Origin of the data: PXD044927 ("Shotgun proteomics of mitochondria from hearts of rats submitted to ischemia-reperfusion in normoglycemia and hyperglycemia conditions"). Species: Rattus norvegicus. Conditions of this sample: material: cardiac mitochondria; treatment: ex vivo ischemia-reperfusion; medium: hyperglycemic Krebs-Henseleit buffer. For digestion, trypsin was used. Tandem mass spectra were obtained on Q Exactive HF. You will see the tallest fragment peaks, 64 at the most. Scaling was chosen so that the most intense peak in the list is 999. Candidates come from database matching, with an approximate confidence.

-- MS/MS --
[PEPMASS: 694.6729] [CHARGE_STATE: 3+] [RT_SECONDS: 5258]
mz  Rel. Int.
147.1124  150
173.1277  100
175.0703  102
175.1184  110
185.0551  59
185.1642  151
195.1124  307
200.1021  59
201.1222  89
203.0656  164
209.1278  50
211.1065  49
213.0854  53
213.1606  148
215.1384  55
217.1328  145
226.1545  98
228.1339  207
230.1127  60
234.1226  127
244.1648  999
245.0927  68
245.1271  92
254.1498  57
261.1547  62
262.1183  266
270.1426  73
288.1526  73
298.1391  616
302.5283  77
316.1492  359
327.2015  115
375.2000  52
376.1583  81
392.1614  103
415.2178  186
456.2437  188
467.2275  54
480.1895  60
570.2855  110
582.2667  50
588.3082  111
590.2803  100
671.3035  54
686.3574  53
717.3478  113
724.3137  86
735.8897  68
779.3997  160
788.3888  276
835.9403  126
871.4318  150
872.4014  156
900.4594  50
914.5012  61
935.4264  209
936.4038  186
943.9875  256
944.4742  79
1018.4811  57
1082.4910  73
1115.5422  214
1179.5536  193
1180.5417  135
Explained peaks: 147.1124 [y1 +K], 244.1648 [y2 +P], 456.2437 [y4 +PD], 570.2855 [y5 +N], 717.3478 [y6 +F], 788.3888 [y7 +A], 935.4264 [y8 +M[Oxidation]], 1082.4910 [y9 +F], 1179.5536 [y10 +P], 590.2803 [y10²⁺], 203.0656 [b2 +DS], 316.1492 [b3 +I], 415.2178 [b4 +V], 226.1545 [y2-H2O], 871.4318 [y8-CH4SO], 1115.5422 [y10-CH4SO], 185.0551 [b2-H2O], 298.1391 [b3-H2O], 175.0703 [a2], 288.1526 [a3], 173.1277 [internal SI-CO], 185.1642 [internal IV-CO], 201.1222 [internal SI], 213.0854 [internal PD], 213.1606 [internal IV], 217.1328 [internal PF-CO], 228.1339 [internal LN], 234.1226 [internal NF-CO], 245.1271 [internal PF], 262.1183 [internal NF], 327.2015 [internal VLN], 375.2000 [internal LNF], 376.1583 [internal NFN], 392.1614 [internal PFM[Oxidation]], 480.1895 [internal M[Oxidation]AFN], 724.3137 [internal PFM[Oxidation]AFN]
Rank 1: DSIVLNFNPFM[Oxidation]AFNPDPK, high, 99%
Modified residues: oxidation on M11; Calculated mass: 2080.9928 Da; Error: +1.9 ppm; Species: Rattus norvegicus; Neutral mass: 2080.997 Da